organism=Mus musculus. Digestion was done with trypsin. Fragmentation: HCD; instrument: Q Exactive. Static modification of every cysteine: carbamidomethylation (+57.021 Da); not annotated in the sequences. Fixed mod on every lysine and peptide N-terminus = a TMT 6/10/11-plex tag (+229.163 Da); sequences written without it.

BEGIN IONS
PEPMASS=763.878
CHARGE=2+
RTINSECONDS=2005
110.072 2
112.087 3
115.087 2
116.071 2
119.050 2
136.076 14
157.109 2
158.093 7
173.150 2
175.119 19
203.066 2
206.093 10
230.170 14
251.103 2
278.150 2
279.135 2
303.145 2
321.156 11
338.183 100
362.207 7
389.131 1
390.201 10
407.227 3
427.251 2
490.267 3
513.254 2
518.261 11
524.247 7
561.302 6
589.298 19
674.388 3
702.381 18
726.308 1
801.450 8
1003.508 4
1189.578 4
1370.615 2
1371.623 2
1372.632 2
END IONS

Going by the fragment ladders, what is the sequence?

The neutral mass is 1525.741 Da for the 2+ precursor at m/z 763.878.

From a start of water plus a proton (19.018), the y ions read from the C-terminal end:
y1 175.119: +156.101 = R
y2 338.183: +163.064 = Y
y 524.247: +186.064 = a gap that fits W, or A + D, or E + G (order open)
y 726.308: +202.061 = a gap that fits A + M, or D + S (order open)
The last y ion falls 800.44 short of MH+, which corresponds to a gap that this step does not resolve

b ions, from the N-terminus, starting at a proton (1.007):
b1 390.201: +389.194 = C(+57.02) with the terminal +229.16
b2 518.261: +128.060 = Q
b3 589.298: +71.037 = A
b4 702.381: +113.083 = L/I
b5 801.450: +99.069 = V
b7 1003.508: +202.058 = a gap that fits A + M, or D + S (order open)
b 1189.578: +186.070 = a gap that fits W, or A + D, or E + G (order open)
The last b ion falls 319.16 short of MH+ minus water, which corresponds to a gap that fits R + Y (order open)

So far the sequence reads CQALV[202.058 Da][186.070 Da]YR, with masses in place of the unread parts. Any L could be I.

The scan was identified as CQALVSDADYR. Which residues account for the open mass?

SD weighs 202.059, for the gap of 202.058.
AD weighs 186.064, for the gap of 186.070.
Calculated mass 1525.740 Da; observed 1525.741 Da.

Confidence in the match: 99%
Fragment matches: 112.087 imm(R-NH3) | 136.076 imm(Y) | 157.109 y1-H2O | 158.093 y1-NH3 | 175.119 y1 | 203.066 internal SD | 230.170 tag ion | 321.156 y2-NH3 | 338.183 y2 | 362.207 a1 | 389.131 internal SDAD | 390.201 b1 | 490.267 a2 | 518.261 b2 | 524.247 y4 | 561.302 a3 | 589.298 b3 | 674.388 a4 | 702.381 b4 | 726.308 y6 | 801.450 b5 | 1003.508 b7 | 1189.578 b9